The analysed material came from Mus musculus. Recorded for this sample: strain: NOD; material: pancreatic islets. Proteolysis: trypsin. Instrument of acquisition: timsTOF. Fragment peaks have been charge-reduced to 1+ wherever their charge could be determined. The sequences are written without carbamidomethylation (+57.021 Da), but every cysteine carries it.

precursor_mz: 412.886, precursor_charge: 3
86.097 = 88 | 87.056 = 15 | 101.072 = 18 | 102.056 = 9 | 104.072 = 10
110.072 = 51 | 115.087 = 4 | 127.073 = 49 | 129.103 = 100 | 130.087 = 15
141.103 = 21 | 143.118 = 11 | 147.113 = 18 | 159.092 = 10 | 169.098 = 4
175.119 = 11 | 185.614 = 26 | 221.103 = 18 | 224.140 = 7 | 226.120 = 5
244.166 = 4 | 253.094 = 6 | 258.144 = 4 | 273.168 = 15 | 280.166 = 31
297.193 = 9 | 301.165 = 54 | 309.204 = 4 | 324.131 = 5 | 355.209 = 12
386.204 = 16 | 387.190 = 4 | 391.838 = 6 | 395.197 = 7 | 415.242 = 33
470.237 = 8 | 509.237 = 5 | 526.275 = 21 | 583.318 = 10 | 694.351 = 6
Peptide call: RGSPQQIDHAK, confident
Mods: none
Elemental formula: C51H85N19O17
Theoretical neutral mass: 1235.6371 Da
Share of listed intensity explained: 58%
Backbone bonds with an ion: 6 of 10
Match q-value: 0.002
Protein: Far upstream element-binding protein 2 (Khsrp, Q3U0V1)
Residues: 479-489
Protein's organism: Mus musculus
Measured neutral mass: 1235.636 Da
Specificity: one end was not made by the enzyme
Fragment assignments:
- 147.11: y1
- 355.21: y3
- 470.24: y4
- 583.32: y5
- 301.17: b3
- 526.28: b5
- 129.10: y1-H2O
- 130.09: y1-NH3
- 694.35: y6-NH3
- 273.17: a3
- 226.12: internal PQ
- 253.09: internal DH
- 324.13: internal DHA
- 86.10: L/I immonium
- 101.07: Q immonium
- 110.07: H immonium